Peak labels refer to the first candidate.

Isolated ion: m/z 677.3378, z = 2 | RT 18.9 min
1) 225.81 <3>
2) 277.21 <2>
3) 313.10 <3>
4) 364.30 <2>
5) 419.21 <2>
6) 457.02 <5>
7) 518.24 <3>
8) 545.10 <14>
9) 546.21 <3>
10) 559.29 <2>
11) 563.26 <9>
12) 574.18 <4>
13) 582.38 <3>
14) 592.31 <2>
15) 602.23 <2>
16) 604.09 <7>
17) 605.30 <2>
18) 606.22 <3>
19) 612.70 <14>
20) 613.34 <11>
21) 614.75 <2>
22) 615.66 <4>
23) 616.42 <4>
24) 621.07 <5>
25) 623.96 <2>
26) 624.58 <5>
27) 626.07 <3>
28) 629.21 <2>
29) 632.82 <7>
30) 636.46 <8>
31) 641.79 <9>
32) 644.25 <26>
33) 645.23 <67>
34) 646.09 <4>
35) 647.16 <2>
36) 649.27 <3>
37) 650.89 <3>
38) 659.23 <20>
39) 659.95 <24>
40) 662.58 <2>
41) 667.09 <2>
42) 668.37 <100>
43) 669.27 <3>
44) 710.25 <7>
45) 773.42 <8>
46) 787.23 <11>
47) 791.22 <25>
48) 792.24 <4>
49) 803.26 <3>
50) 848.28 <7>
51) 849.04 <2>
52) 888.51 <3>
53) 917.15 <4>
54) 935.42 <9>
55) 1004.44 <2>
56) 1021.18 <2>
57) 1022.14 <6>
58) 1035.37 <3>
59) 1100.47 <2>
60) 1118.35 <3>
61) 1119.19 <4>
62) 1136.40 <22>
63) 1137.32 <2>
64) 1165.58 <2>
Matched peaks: y4 (419.21); y6 (563.26); y7 (710.25); y11(2+) (612.70); b4 (545.10); b5 (644.25); b6 (791.22); b7 (848.28); b8 (935.42); b10 (1136.40); b5-H2O (626.07); b6-H2O (773.42); b9-H2O (1004.44); b10-H2O (1118.35); precursor-H2O(2+) (668.37); b10 iso1 (1137.32)
Top hit: ERMQVFGSSNKA (0.99)
Monoisotopic mass: 1352.6507 Da
Precursor error: +7.6 ppm
Backbone bonds with an ion: 7 of 11
Measured neutral mass: 1352.661 Da

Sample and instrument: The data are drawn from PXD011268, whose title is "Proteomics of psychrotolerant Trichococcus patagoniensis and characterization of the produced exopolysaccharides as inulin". Sampled organism(s): Trichococcus patagoniensis. Recorded for this sample: strain: DSM 18806T; material: cells; treatment: growth at 30 °C; extract: French press lysate, in-gel tryptic digest; fraction: gel slice c. For digestion, trypsin was used. Spectra were acquired by CID fragmentation; the instrument was LTQ Orbitrap. Fragment tolerance: 0.5 m/z.